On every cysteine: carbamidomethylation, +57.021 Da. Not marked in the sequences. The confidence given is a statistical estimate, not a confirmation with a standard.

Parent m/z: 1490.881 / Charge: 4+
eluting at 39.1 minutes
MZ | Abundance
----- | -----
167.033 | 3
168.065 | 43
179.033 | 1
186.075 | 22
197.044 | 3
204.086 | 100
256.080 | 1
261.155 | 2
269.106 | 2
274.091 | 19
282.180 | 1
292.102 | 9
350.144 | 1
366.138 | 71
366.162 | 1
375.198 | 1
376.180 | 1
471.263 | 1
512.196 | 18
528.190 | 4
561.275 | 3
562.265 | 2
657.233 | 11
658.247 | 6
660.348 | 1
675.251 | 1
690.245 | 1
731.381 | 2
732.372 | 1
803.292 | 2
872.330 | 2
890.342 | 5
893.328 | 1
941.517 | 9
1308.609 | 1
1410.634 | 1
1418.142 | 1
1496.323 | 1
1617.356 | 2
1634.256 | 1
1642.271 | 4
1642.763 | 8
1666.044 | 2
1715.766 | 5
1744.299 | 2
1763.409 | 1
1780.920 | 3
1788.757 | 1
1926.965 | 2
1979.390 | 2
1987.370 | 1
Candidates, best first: no peptide assigned
Observed mass: 5959.495 Da

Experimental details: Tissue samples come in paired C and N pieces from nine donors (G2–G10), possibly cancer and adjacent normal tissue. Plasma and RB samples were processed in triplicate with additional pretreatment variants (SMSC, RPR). Protease used: trypsin. Fragmentation | HCD.